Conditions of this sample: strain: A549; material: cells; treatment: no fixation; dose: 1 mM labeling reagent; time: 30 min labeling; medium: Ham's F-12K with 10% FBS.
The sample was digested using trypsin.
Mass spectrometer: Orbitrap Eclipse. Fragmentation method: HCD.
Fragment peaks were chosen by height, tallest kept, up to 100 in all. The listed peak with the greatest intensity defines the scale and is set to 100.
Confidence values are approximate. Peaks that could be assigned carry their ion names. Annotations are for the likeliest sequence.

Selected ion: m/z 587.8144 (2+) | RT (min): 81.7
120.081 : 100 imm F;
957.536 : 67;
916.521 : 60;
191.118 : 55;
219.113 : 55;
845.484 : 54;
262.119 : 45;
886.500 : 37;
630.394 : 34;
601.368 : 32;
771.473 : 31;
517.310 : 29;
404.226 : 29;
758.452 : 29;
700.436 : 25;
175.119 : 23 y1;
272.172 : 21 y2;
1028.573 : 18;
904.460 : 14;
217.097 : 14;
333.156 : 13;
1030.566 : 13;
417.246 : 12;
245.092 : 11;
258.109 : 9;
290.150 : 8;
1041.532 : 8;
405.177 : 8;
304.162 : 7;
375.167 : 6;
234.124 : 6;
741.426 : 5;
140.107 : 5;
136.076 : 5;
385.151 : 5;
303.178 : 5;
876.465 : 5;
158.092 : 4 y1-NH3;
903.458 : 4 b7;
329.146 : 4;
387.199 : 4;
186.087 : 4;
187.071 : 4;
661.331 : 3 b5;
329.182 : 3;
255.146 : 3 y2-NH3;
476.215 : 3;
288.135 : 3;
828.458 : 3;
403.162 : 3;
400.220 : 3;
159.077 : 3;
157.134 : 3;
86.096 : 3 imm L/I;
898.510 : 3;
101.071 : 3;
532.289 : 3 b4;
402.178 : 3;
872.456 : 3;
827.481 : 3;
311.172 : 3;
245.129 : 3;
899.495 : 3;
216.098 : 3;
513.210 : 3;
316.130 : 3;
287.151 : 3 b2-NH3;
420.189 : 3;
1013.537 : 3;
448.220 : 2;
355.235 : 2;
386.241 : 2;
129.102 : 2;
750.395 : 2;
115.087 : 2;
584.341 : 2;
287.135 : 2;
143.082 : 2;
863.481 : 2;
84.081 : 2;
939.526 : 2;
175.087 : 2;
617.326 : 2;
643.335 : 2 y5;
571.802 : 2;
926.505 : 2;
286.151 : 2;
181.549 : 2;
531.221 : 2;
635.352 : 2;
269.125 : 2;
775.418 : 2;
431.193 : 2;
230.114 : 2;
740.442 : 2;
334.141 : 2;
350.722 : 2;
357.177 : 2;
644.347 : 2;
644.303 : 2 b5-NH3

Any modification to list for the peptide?
Negative.

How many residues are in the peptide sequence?
It contains 9 residues.

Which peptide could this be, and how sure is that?
FRIDELEPR
Confidence: 0.95

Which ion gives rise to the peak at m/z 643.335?
The signal at m/z 643.335 is annotated y5: the last 5 residues (ELEPR), charge 1+.